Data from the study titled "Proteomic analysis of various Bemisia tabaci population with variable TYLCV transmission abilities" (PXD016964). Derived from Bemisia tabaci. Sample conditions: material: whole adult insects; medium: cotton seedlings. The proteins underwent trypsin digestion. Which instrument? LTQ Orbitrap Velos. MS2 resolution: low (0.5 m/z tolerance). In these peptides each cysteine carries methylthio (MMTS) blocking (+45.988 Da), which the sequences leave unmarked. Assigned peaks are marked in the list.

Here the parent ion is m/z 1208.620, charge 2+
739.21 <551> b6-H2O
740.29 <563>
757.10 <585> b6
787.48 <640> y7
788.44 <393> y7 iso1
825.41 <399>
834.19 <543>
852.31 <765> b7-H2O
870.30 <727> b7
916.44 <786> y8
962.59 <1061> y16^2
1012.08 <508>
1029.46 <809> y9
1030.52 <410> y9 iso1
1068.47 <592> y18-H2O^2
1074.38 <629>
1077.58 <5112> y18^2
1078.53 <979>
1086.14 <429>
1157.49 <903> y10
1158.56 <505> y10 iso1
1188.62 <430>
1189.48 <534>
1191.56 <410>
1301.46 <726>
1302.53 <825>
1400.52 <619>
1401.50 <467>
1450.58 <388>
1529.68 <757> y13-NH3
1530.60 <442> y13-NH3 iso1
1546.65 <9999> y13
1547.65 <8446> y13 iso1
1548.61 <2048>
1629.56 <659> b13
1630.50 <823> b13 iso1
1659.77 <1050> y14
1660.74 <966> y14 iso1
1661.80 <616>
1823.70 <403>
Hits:
1) FDTETYLPYEKLESNINIVK (90%)
Molecular formula: C111H170N24O36
Matched intensity: 76%
Bonds covered: 8 of 19
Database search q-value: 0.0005
Stretches of unproven order: F1-D2, T3-E4, T5-Y6, P8-E10, S14-K20